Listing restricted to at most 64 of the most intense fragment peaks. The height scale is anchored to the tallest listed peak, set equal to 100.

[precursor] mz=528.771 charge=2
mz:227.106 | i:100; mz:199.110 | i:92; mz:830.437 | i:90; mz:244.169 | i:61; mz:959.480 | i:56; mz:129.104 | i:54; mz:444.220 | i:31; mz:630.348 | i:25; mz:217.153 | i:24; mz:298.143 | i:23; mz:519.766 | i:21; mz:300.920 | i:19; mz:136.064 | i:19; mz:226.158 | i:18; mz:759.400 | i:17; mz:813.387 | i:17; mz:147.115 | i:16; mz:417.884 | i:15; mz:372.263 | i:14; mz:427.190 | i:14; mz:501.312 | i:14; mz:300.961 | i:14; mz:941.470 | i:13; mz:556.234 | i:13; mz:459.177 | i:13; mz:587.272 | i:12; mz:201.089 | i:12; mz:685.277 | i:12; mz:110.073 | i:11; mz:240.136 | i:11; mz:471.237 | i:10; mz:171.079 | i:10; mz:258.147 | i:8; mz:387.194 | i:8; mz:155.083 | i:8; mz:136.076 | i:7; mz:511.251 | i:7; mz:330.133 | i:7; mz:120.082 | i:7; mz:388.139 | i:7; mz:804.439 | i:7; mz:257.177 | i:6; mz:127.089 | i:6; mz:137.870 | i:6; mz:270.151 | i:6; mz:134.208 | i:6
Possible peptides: {"PEAEEEKPK": "high"}
Modified residues: none; Elemental formula: C45H73N11O18; Theoretical neutral mass: 1055.5135 Da; Precursor neutral mass: 1055.527 Da; Specificity: one end was not made by the enzyme
Fragment annotation:
* 147.12 = y_1
* 244.17 = y_2
* 372.26 = y_3
* 501.31 = y_4
* 630.35 = y_5
* 759.40 = y_6
* 830.44 = y_7
* 959.48 = y_8
* 227.11 = b_2
* 298.14 = b_3
* 427.19 = b_4
* 556.23 = b_5
* 685.28 = b_6
* 129.10 = y_1-H2O
* 226.16 = y_2-H2O
* 941.47 = y_8-H2O
* 471.24 = y_8-H2O^2+
* 199.11 = a_2
* 270.15 = a_3
* 519.77 = parent-H2O^2+
* 201.09 = internal-EA
* 240.14 = internal-EK-H2O
* 258.15 = internal-EK
* 330.13 = internal-EAE
* 387.19 = internal-EEK
* 388.14 = internal-EEE
* 459.18 = internal-EAEE

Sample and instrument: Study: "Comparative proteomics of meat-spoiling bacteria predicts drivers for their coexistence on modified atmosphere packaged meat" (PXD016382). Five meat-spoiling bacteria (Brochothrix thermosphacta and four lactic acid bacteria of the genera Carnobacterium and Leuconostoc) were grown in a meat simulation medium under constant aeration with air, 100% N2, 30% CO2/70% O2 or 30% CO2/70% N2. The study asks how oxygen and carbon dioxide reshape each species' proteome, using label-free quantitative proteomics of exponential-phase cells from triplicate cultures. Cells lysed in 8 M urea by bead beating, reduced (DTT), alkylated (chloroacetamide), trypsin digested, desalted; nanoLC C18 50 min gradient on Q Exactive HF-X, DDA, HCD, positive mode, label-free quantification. Sample conditions: material: bacterial cells; medium: meat simulation medium; time: exponential growth phase. Protein cleavage by trypsin. Fragment spectra were generated by HCD and measured on Q Exactive HF-X.